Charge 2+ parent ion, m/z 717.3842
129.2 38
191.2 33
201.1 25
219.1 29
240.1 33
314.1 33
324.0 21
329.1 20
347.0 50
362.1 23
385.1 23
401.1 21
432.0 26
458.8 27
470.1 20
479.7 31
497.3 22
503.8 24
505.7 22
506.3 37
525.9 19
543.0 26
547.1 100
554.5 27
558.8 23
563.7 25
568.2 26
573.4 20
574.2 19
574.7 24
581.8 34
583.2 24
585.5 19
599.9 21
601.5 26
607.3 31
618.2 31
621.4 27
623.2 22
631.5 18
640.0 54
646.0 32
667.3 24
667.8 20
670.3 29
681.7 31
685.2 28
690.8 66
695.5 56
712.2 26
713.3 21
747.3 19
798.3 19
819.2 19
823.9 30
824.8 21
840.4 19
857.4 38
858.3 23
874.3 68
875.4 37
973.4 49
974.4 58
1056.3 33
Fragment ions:
- y5, 618.2
- y6, 747.3
- y8, 974.4
- b2, 219.1
- b3, 347.0
- b2-H2O, 201.1
- b3-H2O, 329.1
- b6-NH3, 670.3
- b7-H2O, 798.3
- a2, 191.2
Top candidate: FAQLVQEEKVDK - 99%
Calculated mass: 1432.7562 Da
Bond coverage: 5 of 11
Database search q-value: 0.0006
Taxon: Trichodesmium erythraeum

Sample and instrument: Organism: Trichodesmium erythraeum IMS101. Sample conditions: strain: IMS101. Enzyme used for proteolysis: trypsin. Source instrument: Orbitrap Fusion. Fragment m/z values are accurate only to about 0.5.